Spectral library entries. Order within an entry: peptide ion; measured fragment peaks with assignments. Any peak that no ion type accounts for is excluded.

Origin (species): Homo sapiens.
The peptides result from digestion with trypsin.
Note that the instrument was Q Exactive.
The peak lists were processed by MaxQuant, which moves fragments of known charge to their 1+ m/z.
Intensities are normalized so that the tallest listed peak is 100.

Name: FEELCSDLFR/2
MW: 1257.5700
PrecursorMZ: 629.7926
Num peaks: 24
102.055 9 imm(E)
120.081 100 imm(F)
158.092 3 y1-17
175.119 15 y1
215.139 6 internal EL-28
217.100 2 internal LC
243.134 2 internal EL
249.123 54 a2
259.092 6 internal EE
277.118 38 b2
305.160 4 y2-17
306.076 2 internal CSD
322.189 4 y2
406.161 10 b3
419.160 3 internal LCSD
435.271 24 y3
550.297 4 y4
637.329 14 y5
740.339 48 y6
853.423 35 y7
964.453 9 y8-18
982.464 57 y8
1093.495 5 y9-18
1111.508 8 y9
Estimated probability: 0.99